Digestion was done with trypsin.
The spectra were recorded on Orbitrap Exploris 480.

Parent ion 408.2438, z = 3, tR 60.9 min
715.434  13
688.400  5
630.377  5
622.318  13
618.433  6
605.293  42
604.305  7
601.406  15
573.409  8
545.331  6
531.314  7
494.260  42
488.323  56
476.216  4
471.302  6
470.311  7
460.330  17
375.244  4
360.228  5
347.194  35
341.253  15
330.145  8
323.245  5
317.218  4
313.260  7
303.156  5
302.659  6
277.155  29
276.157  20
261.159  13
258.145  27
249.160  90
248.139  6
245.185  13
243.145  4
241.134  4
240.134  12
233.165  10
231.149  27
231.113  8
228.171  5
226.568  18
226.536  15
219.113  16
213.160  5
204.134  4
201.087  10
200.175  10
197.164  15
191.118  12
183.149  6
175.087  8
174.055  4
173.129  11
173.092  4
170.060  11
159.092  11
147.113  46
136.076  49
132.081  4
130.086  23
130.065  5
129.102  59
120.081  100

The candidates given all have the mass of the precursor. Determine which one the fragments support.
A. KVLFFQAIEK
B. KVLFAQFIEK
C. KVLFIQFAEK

C, that is, KVLFIQFAEK.

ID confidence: 0.99
Marked peaks:
ion	m/z
immonium F	120.081
y1-H2O+	129.102
y1-NH3+	130.086
y1+	147.113
internal AE-CO	173.092
internal FA-CO	191.118
a2+	200.175
internal AE	201.087
internal VL	213.160
internal FA	219.113
b2+	228.171
internal LF-CO	233.165
y2-H2O+	258.145
internal LF	261.159
y2+	276.157
y5-H2O++	302.659
a3+	313.260
b3-H2O+	323.245
b3+	341.253
y3+	347.194
internal VLF	360.228
a4+	460.330
b4-H2O+	470.311
b4-NH3+	471.302
internal QFAE	476.216
b4+	488.323
y4+	494.260
a5+	573.409
b5+	601.406
y5-H2O+	604.305
y5-NH3+	605.293
y5+	622.318